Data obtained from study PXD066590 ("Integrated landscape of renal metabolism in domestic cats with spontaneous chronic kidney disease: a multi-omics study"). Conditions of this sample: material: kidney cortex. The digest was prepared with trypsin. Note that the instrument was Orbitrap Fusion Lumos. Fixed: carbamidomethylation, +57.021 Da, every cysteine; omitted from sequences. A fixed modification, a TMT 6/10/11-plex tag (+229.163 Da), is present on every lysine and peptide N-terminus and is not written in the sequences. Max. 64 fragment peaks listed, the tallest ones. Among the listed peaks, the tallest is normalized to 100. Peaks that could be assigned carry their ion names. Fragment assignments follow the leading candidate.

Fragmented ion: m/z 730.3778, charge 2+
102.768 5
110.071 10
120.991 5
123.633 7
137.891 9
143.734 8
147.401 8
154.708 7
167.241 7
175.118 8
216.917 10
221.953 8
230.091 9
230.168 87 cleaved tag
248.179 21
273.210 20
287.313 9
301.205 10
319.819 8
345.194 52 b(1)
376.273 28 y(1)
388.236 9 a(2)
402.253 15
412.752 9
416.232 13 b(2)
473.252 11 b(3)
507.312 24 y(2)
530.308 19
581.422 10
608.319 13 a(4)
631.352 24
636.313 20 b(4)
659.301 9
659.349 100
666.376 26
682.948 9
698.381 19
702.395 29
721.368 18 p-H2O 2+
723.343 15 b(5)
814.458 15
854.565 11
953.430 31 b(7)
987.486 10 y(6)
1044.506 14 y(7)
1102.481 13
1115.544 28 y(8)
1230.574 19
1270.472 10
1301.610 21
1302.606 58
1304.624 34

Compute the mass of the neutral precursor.
1458.741 Da, obtained as 2 × (m/z − 1.00728).

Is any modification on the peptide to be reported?
No, none to report.

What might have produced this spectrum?
DAGYSTEMK [very high]